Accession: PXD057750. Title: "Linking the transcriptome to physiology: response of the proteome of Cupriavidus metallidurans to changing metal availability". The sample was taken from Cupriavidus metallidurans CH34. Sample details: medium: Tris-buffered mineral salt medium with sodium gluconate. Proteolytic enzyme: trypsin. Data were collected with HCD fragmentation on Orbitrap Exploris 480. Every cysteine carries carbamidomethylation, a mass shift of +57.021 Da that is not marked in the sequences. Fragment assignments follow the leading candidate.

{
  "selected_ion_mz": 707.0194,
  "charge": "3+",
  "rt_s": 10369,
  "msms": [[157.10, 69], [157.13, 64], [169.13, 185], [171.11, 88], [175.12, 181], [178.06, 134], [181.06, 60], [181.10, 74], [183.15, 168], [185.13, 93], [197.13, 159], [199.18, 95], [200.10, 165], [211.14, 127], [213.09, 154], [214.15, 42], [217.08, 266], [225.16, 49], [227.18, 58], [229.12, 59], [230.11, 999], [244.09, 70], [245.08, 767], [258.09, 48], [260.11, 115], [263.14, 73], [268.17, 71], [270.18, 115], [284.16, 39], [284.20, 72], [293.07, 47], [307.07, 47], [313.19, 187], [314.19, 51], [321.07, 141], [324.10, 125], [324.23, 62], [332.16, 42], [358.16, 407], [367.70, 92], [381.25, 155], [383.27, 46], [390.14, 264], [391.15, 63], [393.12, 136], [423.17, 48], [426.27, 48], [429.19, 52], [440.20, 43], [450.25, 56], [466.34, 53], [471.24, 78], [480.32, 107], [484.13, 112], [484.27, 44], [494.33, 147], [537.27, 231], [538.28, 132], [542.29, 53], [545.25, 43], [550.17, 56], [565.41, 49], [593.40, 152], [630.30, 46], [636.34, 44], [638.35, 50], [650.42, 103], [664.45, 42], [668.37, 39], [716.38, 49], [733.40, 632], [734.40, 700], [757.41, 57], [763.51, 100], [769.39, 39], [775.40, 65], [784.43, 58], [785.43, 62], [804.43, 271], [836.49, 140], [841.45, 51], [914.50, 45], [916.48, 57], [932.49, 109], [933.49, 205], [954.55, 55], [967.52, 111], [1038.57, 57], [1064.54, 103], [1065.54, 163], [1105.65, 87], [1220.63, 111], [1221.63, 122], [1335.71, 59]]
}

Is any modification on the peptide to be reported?
None.

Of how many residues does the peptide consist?
It has 19 residues.

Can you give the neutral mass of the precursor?
Mass (neutral) 2118.036 Da, computed as (m/z − 1.00728) × 3.

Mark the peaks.
| m/z | ion |
|---|---|
| 230.11 | y2 +PN |
| 390.14 | y3 +C |
| 550.17 | y4 +C |
| 157.10 | b2 +VG |
| 270.18 | b3 +I |
| 480.32 | b5 +PI |
| 593.40 | b6 +L |
| 650.42 | b7 +G |
| 763.51 | b8 +I |
| 1105.65 | b11 +VEN |
| 213.09 | y2-17 |
| 565.41 | a6 |

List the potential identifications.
{"VGIPILGIVENMAVYCCPN": "99%"}

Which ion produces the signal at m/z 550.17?
m/z 550.17 is y4: the last 4 residues (CCPN), charge 1+.

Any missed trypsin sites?
No.

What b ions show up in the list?
b2, b3, b5, b6, b7, b8 and b11.

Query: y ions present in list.
y2, y3 and y4.